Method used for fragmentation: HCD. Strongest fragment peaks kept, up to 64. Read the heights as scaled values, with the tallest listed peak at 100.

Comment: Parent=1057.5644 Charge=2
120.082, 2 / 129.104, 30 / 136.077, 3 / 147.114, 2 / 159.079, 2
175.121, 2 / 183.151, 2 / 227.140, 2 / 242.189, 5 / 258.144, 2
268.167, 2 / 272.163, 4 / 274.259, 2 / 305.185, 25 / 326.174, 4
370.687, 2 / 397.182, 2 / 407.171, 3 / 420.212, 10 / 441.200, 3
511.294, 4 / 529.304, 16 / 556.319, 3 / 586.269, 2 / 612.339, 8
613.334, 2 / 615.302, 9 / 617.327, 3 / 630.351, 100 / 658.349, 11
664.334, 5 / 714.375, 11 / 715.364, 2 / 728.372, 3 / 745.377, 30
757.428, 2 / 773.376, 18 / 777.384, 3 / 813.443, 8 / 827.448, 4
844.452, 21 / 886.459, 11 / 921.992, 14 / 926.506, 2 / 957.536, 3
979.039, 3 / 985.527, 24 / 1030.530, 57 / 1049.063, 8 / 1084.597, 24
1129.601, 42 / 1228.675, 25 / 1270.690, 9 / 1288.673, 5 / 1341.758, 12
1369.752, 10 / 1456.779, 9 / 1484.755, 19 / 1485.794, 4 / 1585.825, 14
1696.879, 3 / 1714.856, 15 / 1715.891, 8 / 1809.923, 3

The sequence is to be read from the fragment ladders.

Precursor neutral mass is 2113.114 Da (m/z 1057.5644, charge state 2+).

y series, read from the C-terminus, beginning at water plus a proton (19.018):
y1 147.114: +128.096 = K
y3 305.185: +158.071 = possibly A + S, or G + T
y4 420.212: +115.027 = D
y6 630.351: +210.139 = possibly L/I + P
y7 745.377: +115.026 = D
y8 844.452: +99.075 = V
y9 1030.530: +186.078 = W
y10 1129.601: +99.071 = V
y11 1228.675: +99.074 = V
y12 1341.758: +113.083 = L/I
y13 1456.779: +115.021 = D
y14 1585.825: +129.046 = E
y15 1714.856: +129.031 = E
MH+ - last y ion: 399.27 = a gap (residues unknown)

With a proton (1.007) as the starting point, the b ladder from the N-terminus reads:
b2 159.079: +158.072 = possibly A + S, or G + T
b3 272.163: +113.084 = L/I
b5 529.304: +257.141 = possibly E + K, or R + T
b6 658.349: +129.045 = E
b7 773.376: +115.027 = D
b8 886.459: +113.083 = L/I
b9 985.527: +99.068 = V
b10 1084.597: +99.070 = V
b11 1270.690: +186.093 = W
b12 1369.752: +99.062 = V
b? 1809.923: +440.171 = a gap (residues unknown)
MH+ less water exceeds the last b ion by 286.19, corresponding to a gap (residues unknown)

Joining the ladders at b 272.163 and y 1714.856: 128.11 = K

Partial sequence: [gap 158.072]LKEEDLVVWVD[gap 210.139]D[gap 158.071]K. Each L may be isoleucine.

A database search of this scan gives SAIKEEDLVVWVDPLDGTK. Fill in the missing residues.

158.072 = SA (calculated 158.069)
210.139 = PL (calculated 210.137)
158.071 = GT (calculated 158.069)
Peptide mass: 2113.094 Da (calculated).

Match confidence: confident, 99%
Fragment annotation:
y6	630.351
y9	1030.530
y10	1129.601
y1-18	129.104
y7	745.377
y3	305.185
y11	1228.675
b9	985.527
b10	1084.597
y8	844.452
b7	773.376
b5	529.304
y15	1714.856
y14	1585.825
y16^2	921.992
y12	1341.758
b8	886.459
b6	658.349
y4	420.212
b12	1369.752
y13	1456.779
b11	1270.690
parent-17^2	1049.063
y6-18	612.339
int. IK	242.189
b3	272.163
b5-18	511.294
int. DPL	326.174
a9	957.536
y15-18	1696.879
b16	1809.923
int. DPLD	441.200
y1	147.114
b2	159.079